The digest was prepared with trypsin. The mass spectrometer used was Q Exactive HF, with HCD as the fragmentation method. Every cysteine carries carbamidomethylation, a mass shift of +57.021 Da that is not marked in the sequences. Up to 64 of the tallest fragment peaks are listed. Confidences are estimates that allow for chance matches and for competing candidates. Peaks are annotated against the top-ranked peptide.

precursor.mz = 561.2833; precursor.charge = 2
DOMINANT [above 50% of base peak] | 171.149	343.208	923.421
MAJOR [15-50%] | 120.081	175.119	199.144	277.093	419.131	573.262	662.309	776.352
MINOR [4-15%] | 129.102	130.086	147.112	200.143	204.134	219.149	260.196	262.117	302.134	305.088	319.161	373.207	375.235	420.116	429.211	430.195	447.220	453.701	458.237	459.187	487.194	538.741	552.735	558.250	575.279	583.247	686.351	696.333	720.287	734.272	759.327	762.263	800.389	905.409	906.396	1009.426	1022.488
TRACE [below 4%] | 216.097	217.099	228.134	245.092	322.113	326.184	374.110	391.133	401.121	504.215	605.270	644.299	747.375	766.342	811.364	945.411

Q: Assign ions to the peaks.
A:
120.081 imm. F
129.102 y_1-H2O+
130.086 y_1-NH3+
147.112 y_1+
171.149 a_2+
199.144 b_2+
204.134 y_2+
216.097 int(SQ)
262.117 int(FN)
302.134 y_3-NH3+
319.161 y_3+
429.211 y_4-H2O+
430.195 y_4-NH3+
447.220 y_4+
453.701 y_8-NH3++
558.250 y_5-NH3+
575.279 y_5+
644.299 y_6-H2O+
662.309 y_6+
759.327 y_7-NH3+
776.352 y_7+
905.409 y_8-H2O+
906.396 y_8-NH3+
923.421 y_8+
1022.488 y_9+

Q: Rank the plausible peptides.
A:
1. VVFNSQQDGK | 99%

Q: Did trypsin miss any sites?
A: Zero missed sites.

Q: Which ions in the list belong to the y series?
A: y1, y2, y3, y4, y5, y6, y7, y8 and y9.

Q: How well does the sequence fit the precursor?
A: The error is +0.7 ppm, given a calculated m/z of 561.2829.